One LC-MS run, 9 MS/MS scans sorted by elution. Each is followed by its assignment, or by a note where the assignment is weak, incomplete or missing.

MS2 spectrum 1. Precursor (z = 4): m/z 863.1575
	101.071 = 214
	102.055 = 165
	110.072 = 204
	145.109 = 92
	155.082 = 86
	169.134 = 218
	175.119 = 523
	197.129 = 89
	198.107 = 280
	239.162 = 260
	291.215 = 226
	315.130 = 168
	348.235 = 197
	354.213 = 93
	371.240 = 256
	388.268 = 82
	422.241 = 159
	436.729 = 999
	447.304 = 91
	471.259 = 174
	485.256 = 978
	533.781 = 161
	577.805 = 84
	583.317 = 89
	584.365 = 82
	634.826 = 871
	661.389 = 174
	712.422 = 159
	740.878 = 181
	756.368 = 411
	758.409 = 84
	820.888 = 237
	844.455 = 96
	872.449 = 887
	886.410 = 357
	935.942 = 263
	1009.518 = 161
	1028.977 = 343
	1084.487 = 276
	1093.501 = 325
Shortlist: {"(itraq4)-RPQYS(ph)NPPVQGEVMEGADNQGAGEQGRPVR selected as M+2": "probable", "(itraq4)-RPQYS(ph)NPPVQ(deam)GEVMEGADNQGAGEQGRPVR selected as M+1": "outside chance"}
The extra dalton could be deamidation or an isotope peak.
Modified residues: an iTRAQ 4-plex tag on the N-terminus and phosphorylation on S5 | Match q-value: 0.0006 | Order not shown by the fragments: R1-Q10, G11-E12, G16-D18, Q20-E24, G26-R27, P28-V29
What each peak is for the first candidate:
	101.071 = 214 (Imm-Q)
	102.055 = 165 (Imm-E)
	110.072 = 204 (none)
	145.109 = 92 (cleaved tag)
	155.082 = 86 (none)
	169.134 = 218 (internal-PV-CO)
	175.119 = 523 (y1)
	197.129 = 89 (internal-PV)
	198.107 = 280 (none)
	239.162 = 260 (none)
	291.215 = 226 (none)
	315.130 = 168 (internal-QGE)
	348.235 = 197 (none)
	354.213 = 93 (y3-NH3)
	371.240 = 256 (y3)
	388.268 = 82 (none)
	422.241 = 159 (internal-PPVQ)
	436.729 = 999 (b6-H3PO4^2)
	447.304 = 91 (none)
	471.259 = 174 (none)
	485.256 = 978 (none)
	533.781 = 161 (b8-H3PO4^2)
	577.805 = 84 (y11^2)
	583.317 = 89 (b9-H3PO4^2)
	584.365 = 82 (y5)
	634.826 = 871 (y12^2)
	661.389 = 174 (none)
	712.422 = 159 (y6)
	740.878 = 181 (none)
	756.368 = 411 (y15^2)
	758.409 = 84 (b5-H3PO4)
	820.888 = 237 (y16^2)
	844.455 = 96 (none)
	872.449 = 887 (b6-H3PO4)
	886.410 = 357 (y17^2)
	935.942 = 263 (y18^2)
	1009.518 = 161 (y10-NH3)
	1028.977 = 343 (y20^2)
	1084.487 = 276 (y21-NH3^2)
	1093.501 = 325 (none)

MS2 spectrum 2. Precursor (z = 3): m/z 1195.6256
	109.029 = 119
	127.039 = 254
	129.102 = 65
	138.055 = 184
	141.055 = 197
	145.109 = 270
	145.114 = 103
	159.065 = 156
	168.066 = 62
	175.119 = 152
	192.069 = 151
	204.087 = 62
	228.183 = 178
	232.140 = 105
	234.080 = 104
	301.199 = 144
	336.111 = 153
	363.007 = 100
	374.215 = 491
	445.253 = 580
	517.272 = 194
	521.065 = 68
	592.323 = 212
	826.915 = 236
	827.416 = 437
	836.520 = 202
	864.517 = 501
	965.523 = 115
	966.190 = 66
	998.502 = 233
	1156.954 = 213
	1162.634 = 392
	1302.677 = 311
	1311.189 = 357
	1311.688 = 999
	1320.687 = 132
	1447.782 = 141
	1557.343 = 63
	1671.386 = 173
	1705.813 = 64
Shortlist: {"(itraq4)-SAAAFK(itraq4)PVGSTSVK(itraq4)S(ph)PSWQRPNQAAPSTGR selected as M+2": "favoured", "(itraq4)-SAAAFK(itraq4)PVGS(ph)TSVK(itraq4)SPSWQRPNQAAPSTGR selected as M+2": "outside chance", "(itraq4)-SAAAFK(itraq4)PVGSTS(ph)VK(itraq4)SPSWQRPNQAAPSTGR selected as M+2": "outside chance", "(itraq4)-SAAAFK(itraq4)PVGST(ph)SVK(itraq4)SPSWQRPNQAAPSTGR selected as M+2": "outside chance"}
The doubt is over which residue is modified.
What each peak is for the first candidate:
	109.029 = 119 (none)
	127.039 = 254 (none)
	129.102 = 65 (none)
	138.055 = 184 (none)
	141.055 = 197 (none)
	145.109 = 270 (cleaved tag)
	145.114 = 103 (none)
	159.065 = 156 (none)
	168.066 = 62 (none)
	175.119 = 152 (y1)
	192.069 = 151 (none)
	204.087 = 62 (none)
	228.183 = 178 (none)
	232.140 = 105 (b1)
	234.080 = 104 (none)
	301.199 = 144 (none)
	336.111 = 153 (none)
	363.007 = 100 (none)
	374.215 = 491 (b3)
	445.253 = 580 (b4)
	517.272 = 194 (y5)
	521.065 = 68 (none)
	592.323 = 212 (b5)
	826.915 = 236 (y15^2)
	827.416 = 437 (y15^2 13C)
	836.520 = 202 (a6)
	864.517 = 501 (b6)
	965.523 = 115 (none)
	966.190 = 66 (none)
	998.502 = 233 (y10)
	1156.954 = 213 (none)
	1162.634 = 392 (none)
	1302.677 = 311 (none)
	1311.189 = 357 (y24-H3PO4^2)
	1311.688 = 999 (y24-H3PO4^2 13C)
	1320.687 = 132 (none)
	1447.782 = 141 (none)
	1557.343 = 63 (none)
	1671.386 = 173 (none)
	1705.813 = 64 (none)

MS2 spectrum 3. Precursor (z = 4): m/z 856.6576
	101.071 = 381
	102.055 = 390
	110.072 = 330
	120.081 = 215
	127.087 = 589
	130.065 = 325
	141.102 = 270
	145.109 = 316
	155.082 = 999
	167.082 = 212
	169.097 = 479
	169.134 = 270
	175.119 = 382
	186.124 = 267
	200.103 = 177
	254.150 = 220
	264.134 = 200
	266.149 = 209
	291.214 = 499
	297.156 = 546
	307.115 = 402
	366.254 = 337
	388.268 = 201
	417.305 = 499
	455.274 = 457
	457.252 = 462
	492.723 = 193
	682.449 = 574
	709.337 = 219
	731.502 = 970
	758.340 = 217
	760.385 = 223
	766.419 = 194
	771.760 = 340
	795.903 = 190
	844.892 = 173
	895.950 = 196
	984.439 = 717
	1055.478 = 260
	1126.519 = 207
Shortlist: {"(itraq4)-VAAS(ph)PRPGAEEQAEAQAPAQLAAPEDADAGGPR selected as M+1": "favoured", "(itraq4)-VAAS(ph)PRPGAEEQAEAQ(deam)APAQLAAPEDADAGGPR": "outside chance"}
The extra dalton could be deamidation or an isotope peak.
What each peak is for the first candidate:
	101.071 = 381 (Imm-Q)
	102.055 = 390 (Imm-E)
	110.072 = 330 (none)
	120.081 = 215 (none)
	127.087 = 589 (none)
	130.065 = 325 (none)
	141.102 = 270 (none)
	145.109 = 316 (cleaved tag)
	155.082 = 999 (none)
	167.082 = 212 (none)
	169.097 = 479 (none)
	169.134 = 270 (none)
	175.119 = 382 (y1)
	186.124 = 267 (none)
	200.103 = 177 (none)
	254.150 = 220 (none)
	264.134 = 200 (none)
	266.149 = 209 (none)
	291.214 = 499 (none)
	297.156 = 546 (internal-QAP)
	307.115 = 402 (none)
	366.254 = 337 (none)
	388.268 = 201 (none)
	417.305 = 499 (none)
	455.274 = 457 (b4-H3PO4)
	457.252 = 462 (y5)
	492.723 = 193 (y10^2)
	682.449 = 574 (none)
	709.337 = 219 (b12^2)
	731.502 = 970 (none)
	758.340 = 217 (y8)
	760.385 = 223 (b14-H3PO4^2)
	766.419 = 194 (none)
	771.760 = 340 (none)
	795.903 = 190 (b15-H3PO4^2)
	844.892 = 173 (b15^2)
	895.950 = 196 (none)
	984.439 = 717 (y10)
	1055.478 = 260 (y11)
	1126.519 = 207 (y12)

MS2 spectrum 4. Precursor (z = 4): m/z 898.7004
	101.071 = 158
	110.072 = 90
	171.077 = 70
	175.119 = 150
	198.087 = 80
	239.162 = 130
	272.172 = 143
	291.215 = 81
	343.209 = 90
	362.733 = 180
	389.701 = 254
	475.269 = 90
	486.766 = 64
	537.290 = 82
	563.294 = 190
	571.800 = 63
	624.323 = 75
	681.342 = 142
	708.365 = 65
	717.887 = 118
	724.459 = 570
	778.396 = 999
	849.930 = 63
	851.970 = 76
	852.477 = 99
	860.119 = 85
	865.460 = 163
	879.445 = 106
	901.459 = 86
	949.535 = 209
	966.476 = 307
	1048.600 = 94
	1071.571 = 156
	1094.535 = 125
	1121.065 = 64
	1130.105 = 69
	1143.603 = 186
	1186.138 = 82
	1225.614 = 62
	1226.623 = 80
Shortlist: {"(itraq4)-LLRQS(ph)PPLAGREEEPGLGDSGIQSTPGSGHAPR selected as M+1": "probable"}
Modified residues: an iTRAQ 4-plex tag on the N-terminus and phosphorylation on S5 | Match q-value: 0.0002 | Order not shown by the fragments: L1-I22, G29-H30
What each peak is:
	101.071 = 158 (Imm-Q)
	110.072 = 90 (Imm-H)
	171.077 = 70 (none)
	175.119 = 150 (y1)
	198.087 = 80 (none)
	239.162 = 130 (none)
	272.172 = 143 (y2)
	291.215 = 81 (none)
	343.209 = 90 (y3)
	362.733 = 180 (b5-H3PO4^2)
	389.701 = 254 (y8^2)
	475.269 = 90 (none)
	486.766 = 64 (none)
	537.290 = 82 (y5)
	563.294 = 190 (none)
	571.800 = 63 (none)
	624.323 = 75 (y6)
	681.342 = 142 (y7)
	708.365 = 65 (none)
	717.887 = 118 (none)
	724.459 = 570 (b5-H3PO4)
	778.396 = 999 (y8)
	849.930 = 63 (none)
	851.970 = 76 (b14-H3PO4^2)
	852.477 = 99 (b14-H3PO4^2 13C)
	860.119 = 85 (none)
	865.460 = 163 (none)
	879.445 = 106 (y9)
	901.459 = 86 (none)
	949.535 = 209 (none)
	966.476 = 307 (y10)
	1048.600 = 94 (none)
	1071.571 = 156 (b19-H3PO4^2)
	1094.535 = 125 (y11)
	1121.065 = 64 (none)
	1130.105 = 69 (none)
	1143.603 = 186 (b21-H3PO4^2)
	1186.138 = 82 (none)
	1225.614 = 62 (none)
	1226.623 = 80 (none)

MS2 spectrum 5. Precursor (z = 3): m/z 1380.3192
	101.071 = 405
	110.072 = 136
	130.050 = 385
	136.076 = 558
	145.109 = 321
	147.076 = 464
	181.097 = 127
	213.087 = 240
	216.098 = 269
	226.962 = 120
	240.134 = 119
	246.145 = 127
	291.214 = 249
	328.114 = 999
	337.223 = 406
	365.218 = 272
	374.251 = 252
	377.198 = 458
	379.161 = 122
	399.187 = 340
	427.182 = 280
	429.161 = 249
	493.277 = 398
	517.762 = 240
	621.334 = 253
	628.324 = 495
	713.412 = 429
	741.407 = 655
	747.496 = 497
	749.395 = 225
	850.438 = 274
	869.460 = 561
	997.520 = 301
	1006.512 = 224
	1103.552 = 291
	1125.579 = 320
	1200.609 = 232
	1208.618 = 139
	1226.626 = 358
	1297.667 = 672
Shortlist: {"(itraq4)-MTPPGIQQQTPDDVYSQVGTVSADT(ph)PPPHHGLQTSVQ selected as M+1": "uncertain", "(itraq4)-MTPPGIQQQTPDDVYS(ph)QVGTVSADTPPPHHGLQTSVQ selected as M+1": "outside chance", "(itraq4)-MTPPGIQQQTPDDVYSQVGTVS(ph)ADTPPPHHGLQTSVQ selected as M+1": "outside chance", "(itraq4)-MTPPGIQQQTPDDVYSQVGT(ph)VSADTPPPHHGLQTSVQ selected as M+1": "outside chance"}
The doubt is over which residue is modified.
What each peak is for the first candidate:
	101.071 = 405 (Imm-Q)
	110.072 = 136 (Imm-H)
	130.050 = 385 (y1-NH3)
	136.076 = 558 (Imm-Y)
	145.109 = 321 (cleaved tag)
	147.076 = 464 (y1)
	181.097 = 127 (none)
	213.087 = 240 (internal-PD)
	216.098 = 269 (internal-SQ)
	226.962 = 120 (none)
	240.134 = 119 (none)
	246.145 = 127 (y2)
	291.214 = 249 (none)
	328.114 = 999 (internal-PDD)
	337.223 = 406 (none)
	365.218 = 272 (internal-PPGI)
	374.251 = 252 (none)
	377.198 = 458 (b2)
	379.161 = 122 (internal-YSQ)
	399.187 = 340 (none)
	427.182 = 280 (internal-PDDV)
	429.161 = 249 (internal-TPDD)
	493.277 = 398 (internal-PPGIQ)
	517.762 = 240 (none)
	621.334 = 253 (internal-PPGIQQ)
	628.324 = 495 (b5)
	713.412 = 429 (a6)
	741.407 = 655 (b6)
	747.496 = 497 (none)
	749.395 = 225 (none)
	850.438 = 274 (none)
	869.460 = 561 (b7)
	997.520 = 301 (b8)
	1006.512 = 224 (y9)
	1103.552 = 291 (y10)
	1125.579 = 320 (b9)
	1200.609 = 232 (y11)
	1208.618 = 139 (b10-H2O)
	1226.626 = 358 (b10)
	1297.667 = 672 (y12)

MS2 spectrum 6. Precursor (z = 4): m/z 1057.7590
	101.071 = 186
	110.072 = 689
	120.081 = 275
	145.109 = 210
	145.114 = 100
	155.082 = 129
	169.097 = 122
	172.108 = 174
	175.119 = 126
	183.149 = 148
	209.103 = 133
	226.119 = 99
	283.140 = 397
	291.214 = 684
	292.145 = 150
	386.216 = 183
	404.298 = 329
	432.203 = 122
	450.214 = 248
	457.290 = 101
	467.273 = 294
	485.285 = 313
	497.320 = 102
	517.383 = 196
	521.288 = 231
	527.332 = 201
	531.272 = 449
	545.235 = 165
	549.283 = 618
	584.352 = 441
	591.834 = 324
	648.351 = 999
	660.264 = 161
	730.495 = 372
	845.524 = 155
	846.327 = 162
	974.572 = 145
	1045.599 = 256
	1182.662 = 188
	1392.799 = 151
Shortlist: {"(itraq4)-M(ox)ASVVPGQFDDADS(ph)SDSENK(itraq4)ELQPIHAEDGGVLLK(itraq4) selected as M+1": "outside chance", "(itraq4)-M(ox)ASVVPGQFDDADSS(ph)DSENK(itraq4)ELQPIHAEDGGVLLK(itraq4) selected as M+1": "outside chance", "(itraq4)-M(ox)ASVVPGQFDDADSSDS(ph)ENK(itraq4)ELQPIHAEDGGVLLK(itraq4) selected as M+1": "outside chance", "(itraq4)-M(ox)ASVVPGQFDDADS(ph)SDSEN(deam)K(itraq4)ELQPIHAEDGGVLLK(itraq4)": "outside chance"}
What each peak is for the first candidate:
	101.071 = 186 (Imm-Q)
	110.072 = 689 (Imm-H)
	120.081 = 275 (Imm-F)
	145.109 = 210 (cleaved tag)
	145.114 = 100 (none)
	155.082 = 129 (internal-PG)
	169.097 = 122 (none)
	172.108 = 174 (none)
	175.119 = 126 (none)
	183.149 = 148 (none)
	209.103 = 133 (internal-HA)
	226.119 = 99 (internal-QP)
	283.140 = 397 (internal-PGQ)
	291.214 = 684 (y1)
	292.145 = 150 (b1)
	386.216 = 183 (b3-CH4SO)
	404.298 = 329 (y2)
	432.203 = 122 (b3-H2O)
	450.214 = 248 (b3)
	457.290 = 101 (none)
	467.273 = 294 (none)
	485.285 = 313 (b4-CH4SO)
	497.320 = 102 (none)
	517.383 = 196 (y3)
	521.288 = 231 (a4)
	527.332 = 201 (none)
	531.272 = 449 (b4-H2O)
	545.235 = 165 (internal-PGQFD)
	549.283 = 618 (b4)
	584.352 = 441 (b5-CH4SO)
	591.834 = 324 (y10^2)
	648.351 = 999 (b5)
	660.264 = 161 (internal-PGQFDD)
	730.495 = 372 (y6)
	845.524 = 155 (y7)
	846.327 = 162 (none)
	974.572 = 145 (y8)
	1045.599 = 256 (y9)
	1182.662 = 188 (y10)
	1392.799 = 151 (y12)

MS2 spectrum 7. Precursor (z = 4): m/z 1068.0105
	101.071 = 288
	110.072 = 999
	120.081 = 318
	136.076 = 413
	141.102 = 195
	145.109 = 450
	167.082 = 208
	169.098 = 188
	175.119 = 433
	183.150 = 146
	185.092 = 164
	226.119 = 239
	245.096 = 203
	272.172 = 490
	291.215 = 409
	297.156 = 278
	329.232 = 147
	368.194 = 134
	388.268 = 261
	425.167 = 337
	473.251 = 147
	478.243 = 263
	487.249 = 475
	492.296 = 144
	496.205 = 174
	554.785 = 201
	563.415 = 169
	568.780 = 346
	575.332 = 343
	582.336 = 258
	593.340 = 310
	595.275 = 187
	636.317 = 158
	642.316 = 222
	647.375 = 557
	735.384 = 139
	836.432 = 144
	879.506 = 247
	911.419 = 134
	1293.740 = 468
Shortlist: {"(itraq4)-GTSVM(ox)VTHYFLPPDDAVQS(ph)DDDSGTVPDYNQLK(itraq4)K(itraq4) selected as M+1": "outside chance", "(itraq4)-GTSVM(ox)VTHYFLPPDDAVQSDDDS(ph)GTVPDYNQLK(itraq4)K(itraq4) selected as M+1": "outside chance", "(itraq4)-GTSVM(ox)VTHYFLPPDDAVQSDDDSGT(ph)VPDYNQLK(itraq4)K(itraq4) selected as M+1": "outside chance"}
The doubt is over which residue is modified.
What each peak is for the first candidate:
	101.071 = 288 (Imm-Q)
	110.072 = 999 (Imm-H)
	120.081 = 318 (Imm-F)
	136.076 = 413 (Imm-Y)
	141.102 = 195 (none)
	145.109 = 450 (cleaved tag)
	167.082 = 208 (none)
	169.098 = 188 (none)
	175.119 = 433 (none)
	183.150 = 146 (none)
	185.092 = 164 (none)
	226.119 = 239 (none)
	245.096 = 203 (none)
	272.172 = 490 (none)
	291.215 = 409 (y1)
	297.156 = 278 (none)
	329.232 = 147 (none)
	368.194 = 134 (none)
	388.268 = 261 (none)
	425.167 = 337 (internal-PPDD)
	473.251 = 147 (none)
	478.243 = 263 (b8-H2O^2)
	487.249 = 475 (b8^2)
	492.296 = 144 (none)
	496.205 = 174 (internal-PPDDA)
	554.785 = 201 (none)
	563.415 = 169 (y2)
	568.780 = 346 (b9^2)
	575.332 = 343 (none)
	582.336 = 258 (none)
	593.340 = 310 (none)
	595.275 = 187 (internal-PPDDAV)
	636.317 = 158 (b5)
	642.316 = 222 (b10^2)
	647.375 = 557 (y8^2)
	735.384 = 139 (b6)
	836.432 = 144 (b7)
	879.506 = 247 (none)
	911.419 = 134 (none)
	1293.740 = 468 (y8)

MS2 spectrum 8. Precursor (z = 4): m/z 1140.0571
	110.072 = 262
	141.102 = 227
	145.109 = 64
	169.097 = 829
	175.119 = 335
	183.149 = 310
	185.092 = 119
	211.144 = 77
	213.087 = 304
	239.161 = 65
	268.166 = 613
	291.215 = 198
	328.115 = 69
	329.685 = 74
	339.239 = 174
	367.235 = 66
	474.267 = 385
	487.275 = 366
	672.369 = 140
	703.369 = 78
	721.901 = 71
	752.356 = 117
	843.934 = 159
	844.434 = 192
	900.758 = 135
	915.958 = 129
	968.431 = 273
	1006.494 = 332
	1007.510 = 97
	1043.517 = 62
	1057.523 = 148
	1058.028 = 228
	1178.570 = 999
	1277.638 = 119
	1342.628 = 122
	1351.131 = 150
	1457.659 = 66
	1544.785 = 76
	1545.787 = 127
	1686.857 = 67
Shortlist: {"(itraq4)-RADGK(itraq4)QEQAAVEDSGPGEIN(deam)EDDPDVPAVVPLSEYDAVER selected as M+1": "uncertain", "(itraq4)-RADGK(itraq4)QEQAAVEDSGPGEINEDDPDVPAVVPLSEYDAVER selected as M+2": "uncertain"}
The extra dalton could be deamidation or an isotope peak.
What each peak is for the first candidate:
	110.072 = 262 (none)
	141.102 = 227 (internal-PA-CO)
	145.109 = 64 (cleaved tag)
	169.097 = 829 (internal-PA)
	175.119 = 335 (y1)
	183.149 = 310 (internal-PL-CO)
	185.092 = 119 (internal-DP-CO)
	211.144 = 77 (internal-PL)
	213.087 = 304 (internal-DP)
	239.161 = 65 (none)
	268.166 = 613 (internal-VPA)
	291.215 = 198 (none)
	328.115 = 69 (internal-DDP)
	329.685 = 74 (none)
	339.239 = 174 (none)
	367.235 = 66 (internal-VPAV)
	474.267 = 385 (y4)
	487.275 = 366 (b3)
	672.369 = 140 (b10^2)
	703.369 = 78 (none)
	721.901 = 71 (b11^2)
	752.356 = 117 (y6)
	843.934 = 159 (b13^2)
	844.434 = 192 (b13^2 13C)
	900.758 = 135 (none)
	915.958 = 129 (b15^2)
	968.431 = 273 (y8)
	1006.494 = 332 (none)
	1007.510 = 97 (none)
	1043.517 = 62 (none)
	1057.523 = 148 (b18^2)
	1058.028 = 228 (b18^2 13C)
	1178.570 = 999 (y10)
	1277.638 = 119 (y11)
	1342.628 = 122 (none)
	1351.131 = 150 (b23^2)
	1457.659 = 66 (none)
	1544.785 = 76 (y14)
	1545.787 = 127 (y14 13C)
	1686.857 = 67 (b13)

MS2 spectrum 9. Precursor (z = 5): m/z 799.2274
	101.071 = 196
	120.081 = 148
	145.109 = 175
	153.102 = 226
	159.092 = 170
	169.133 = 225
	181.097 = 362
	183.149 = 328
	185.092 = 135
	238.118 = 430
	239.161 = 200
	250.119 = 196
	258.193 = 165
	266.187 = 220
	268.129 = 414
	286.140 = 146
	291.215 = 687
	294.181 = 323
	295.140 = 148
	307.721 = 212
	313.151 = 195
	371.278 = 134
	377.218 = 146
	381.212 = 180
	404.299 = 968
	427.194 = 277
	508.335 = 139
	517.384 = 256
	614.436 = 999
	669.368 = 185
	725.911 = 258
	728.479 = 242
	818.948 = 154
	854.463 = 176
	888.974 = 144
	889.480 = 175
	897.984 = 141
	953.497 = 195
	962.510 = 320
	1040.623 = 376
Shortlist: {"(itraq4)-LIHTLDDRTQLWASEPGT(ph)PPVPTSLPSQNPILK(itraq4) selected as M+2": "uncertain", "(itraq4)-LIHTLDDRTQLWASEPGTPPVPTS(ph)LPSQNPILK(itraq4) selected as M+2": "outside chance", "(itraq4)-LIHTLDDRTQLWASEPGTPPVPT(ph)SLPSQNPILK(itraq4) selected as M+2": "outside chance", "(itraq4)-LIHTLDDRTQLWAS(ph)EPGTPPVPTSLPSQNPILK(itraq4) selected as M+2": "outside chance"}
The doubt is over which residue is modified.
What each peak is for the first candidate:
	101.071 = 196 (Imm-Q)
	120.081 = 148 (none)
	145.109 = 175 (cleaved tag)
	153.102 = 226 (none)
	159.092 = 170 (Imm-W)
	169.133 = 225 (none)
	181.097 = 362 (none)
	183.149 = 328 (none)
	185.092 = 135 (internal-PS)
	238.118 = 430 (none)
	239.161 = 200 (none)
	250.119 = 196 (none)
	258.193 = 165 (b1)
	266.187 = 220 (none)
	268.129 = 414 (internal-PTS-H2O)
	286.140 = 146 (internal-PTS)
	291.215 = 687 (y1)
	294.181 = 323 (internal-PPV)
	295.140 = 148 (internal-PSQ-H2O)
	307.721 = 212 (y4^2)
	313.151 = 195 (internal-PSQ)
	371.278 = 134 (b2)
	377.218 = 146 (none)
	381.212 = 180 (none)
	404.299 = 968 (y2)
	427.194 = 277 (internal-PSQN)
	508.335 = 139 (b3)
	517.384 = 256 (y3)
	614.436 = 999 (y4)
	669.368 = 185 (b10^2)
	725.911 = 258 (b11^2)
	728.479 = 242 (y5)
	818.948 = 154 (b12^2)
	854.463 = 176 (b13^2)
	888.974 = 144 (b14-H2O^2)
	889.480 = 175 (b14-NH3^2)
	897.984 = 141 (b14^2)
	953.497 = 195 (b15-H2O^2)
	962.510 = 320 (b15^2)
	1040.623 = 376 (y8)

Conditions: Derived from Mus musculus. Proteins were cut into peptides with trypsin. The instrument in this experiment was Q Exactive.